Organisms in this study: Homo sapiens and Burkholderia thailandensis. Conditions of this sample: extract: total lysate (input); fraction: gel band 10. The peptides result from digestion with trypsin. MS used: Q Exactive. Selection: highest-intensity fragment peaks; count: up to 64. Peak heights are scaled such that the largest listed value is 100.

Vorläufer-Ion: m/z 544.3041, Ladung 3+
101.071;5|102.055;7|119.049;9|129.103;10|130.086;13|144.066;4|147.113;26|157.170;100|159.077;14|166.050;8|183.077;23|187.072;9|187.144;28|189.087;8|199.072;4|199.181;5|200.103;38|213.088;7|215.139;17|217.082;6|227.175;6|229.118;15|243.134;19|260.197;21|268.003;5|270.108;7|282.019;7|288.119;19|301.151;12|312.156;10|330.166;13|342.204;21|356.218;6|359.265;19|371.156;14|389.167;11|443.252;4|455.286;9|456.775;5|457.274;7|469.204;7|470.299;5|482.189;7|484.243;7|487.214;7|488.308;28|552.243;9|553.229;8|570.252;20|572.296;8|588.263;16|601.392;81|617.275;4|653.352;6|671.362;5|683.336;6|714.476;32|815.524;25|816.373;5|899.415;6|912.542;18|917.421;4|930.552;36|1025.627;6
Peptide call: AQTGETLDTLLEVIK (firm, 99%)
Modified residues: none
Monoisotopic mass: 1629.8825 Da
Precursor error: +4.9 ppm
Matched intensity: 77%
Cleavages seen: 12 of 14
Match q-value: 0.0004
Protein's organism: Burkholderia thailandensis
Measured neutral mass: 1629.890 Da
Residues whose order the peaks leave open: A1-Q2, G4-E5
Assigned peaks:
  601.392 y5
  200.103 b2
  930.552 y8
  714.476 y6
  488.308 y4
  187.144 internal-TL-CO
  147.113 y1
  815.524 y7
  183.077 b2-NH3
  342.204 internal-LEV
  260.197 y2
  570.252 b6-H2O
  359.265 y3
  288.119 internal-TGE
  243.134 internal-LE
  912.542 y8-H2O
  215.139 internal-TL
  588.263 b6
  229.118 internal-LD
  159.077 internal-TG
  130.086 y1-NH3
  330.166 internal-TLD
  301.151 b3
  389.167 internal-TGET
  129.103 y1-H2O
  312.156 internal-TLD-H2O
  455.286 internal-LLEV
  187.072 internal-GE
  189.087 internal-DT-CO
  270.108 internal-TGE-H2O
  102.055 E immonium
  487.214 b5
  469.204 b5-H2O
  1025.627 y9-H2O
  217.082 internal-DT
  227.175 internal-LL
  356.218 internal-LLE
  899.415 b9-H2O
  683.336 b7-H2O
  199.181 internal-LL-CO
  470.299 y4-H2O
  816.373 b8
  456.775 y8-H2O++
  101.071 Q immonium
  917.421 b9
  199.072 internal-DT-H2O
  443.252 internal-LDTL